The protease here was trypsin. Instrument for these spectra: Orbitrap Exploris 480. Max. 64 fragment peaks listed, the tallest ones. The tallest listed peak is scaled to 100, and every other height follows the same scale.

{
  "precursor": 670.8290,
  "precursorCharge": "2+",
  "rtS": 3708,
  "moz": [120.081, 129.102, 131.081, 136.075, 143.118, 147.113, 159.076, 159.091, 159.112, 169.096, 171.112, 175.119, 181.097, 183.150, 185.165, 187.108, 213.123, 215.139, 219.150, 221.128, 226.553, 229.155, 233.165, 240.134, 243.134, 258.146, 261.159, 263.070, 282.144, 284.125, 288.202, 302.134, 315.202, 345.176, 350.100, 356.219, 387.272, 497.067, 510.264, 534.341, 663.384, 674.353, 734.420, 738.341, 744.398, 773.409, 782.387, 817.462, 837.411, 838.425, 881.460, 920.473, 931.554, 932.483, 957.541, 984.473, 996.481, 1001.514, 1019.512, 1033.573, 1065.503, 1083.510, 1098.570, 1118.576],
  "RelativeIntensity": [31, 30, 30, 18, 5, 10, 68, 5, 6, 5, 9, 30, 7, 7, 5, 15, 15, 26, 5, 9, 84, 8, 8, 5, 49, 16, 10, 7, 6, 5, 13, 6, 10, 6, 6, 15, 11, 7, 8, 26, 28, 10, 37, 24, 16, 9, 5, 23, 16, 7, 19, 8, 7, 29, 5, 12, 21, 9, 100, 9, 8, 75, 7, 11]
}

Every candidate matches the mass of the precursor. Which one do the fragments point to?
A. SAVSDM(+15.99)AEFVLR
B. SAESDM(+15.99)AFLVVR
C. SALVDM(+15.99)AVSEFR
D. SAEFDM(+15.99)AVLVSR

SAVSDM(+15.99)AEFVLR, option A.

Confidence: high, 99%
Marked peaks:
120.081,imm F
131.081,a2
159.076,b2
175.119,y1
240.134,b3-H2O
258.146,b3
284.125,internal VSD-H2O
288.202,y2
302.134,internal VSD
345.176,b4
350.100,internal SDM(+15.99)
387.272,y3
534.341,y4
663.384,y5
734.420,y6
817.462,y7-CH4SO
881.460,y7
932.483,y8-CH4SO
996.481,y8
1019.512,y9-CH4SO
1065.503,y9-H2O
1083.510,y9